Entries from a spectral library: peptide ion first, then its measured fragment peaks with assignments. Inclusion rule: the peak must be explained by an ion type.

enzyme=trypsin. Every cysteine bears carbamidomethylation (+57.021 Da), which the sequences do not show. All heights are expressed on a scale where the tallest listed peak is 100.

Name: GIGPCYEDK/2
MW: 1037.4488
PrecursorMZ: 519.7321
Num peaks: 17
84.044 4 E-H2O immonium
84.081 17 K-NH3 immonium
86.096 45 L/I immonium
127.087 18 internal-GP-CO
129.102 7 y1-H2O
130.086 6 y1-NH3
133.044 4 C(cam) immonium
143.118 100 a2
147.113 5 y1
155.081 6 internal-GP
171.113 23 b2
262.139 8 y2
315.113 6 internal-GPC
554.244 16 y4
714.272 14 y5
811.327 7 y6
868.353 29 y7
ID confidence: 0.99

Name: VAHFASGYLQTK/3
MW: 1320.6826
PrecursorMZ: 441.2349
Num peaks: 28
101.071 2 Q immonium
110.071 27 H immonium
120.081 20 F immonium
129.102 14 y1-H2O
130.086 3 y1-NH3
136.076 100 Y immonium
143.117 3 a2
147.112 7 y1
209.104 17 internal-AH
230.149 4 y2-H2O
242.149 11 internal-LQ
248.160 21 y2
285.134 3 internal-HF
308.171 16 b3
334.178 2 internal-GYL
343.199 2 internal-LQT
356.171 10 internal-AHF
358.208 13 y3-H2O
359.191 19 y3-NH3
376.217 13 y3
455.240 7 b4
471.294 4 y4-H2O
489.302 43 y4
526.274 4 b5
642.332 3 a7
652.325 3 b7-H2O
670.326 10 b7
709.384 3 y6
ID confidence: 0.99

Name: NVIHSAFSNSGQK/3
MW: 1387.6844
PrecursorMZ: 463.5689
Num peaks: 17
101.071 7 Q immonium
110.071 42 H immonium
120.081 100 F immonium
129.102 45 y1-H2O
130.086 24 y1-NH3
147.113 37 y1
186.124 58 a2
225.098 7 internal-HS
251.150 23 internal-IH
332.193 8 y3
419.225 18 y4
516.242 7 y5-NH3
533.271 14 y5
603.273 9 y6-NH3
620.297 23 y6
767.365 8 y7
925.440 19 y9
ID confidence: 0.99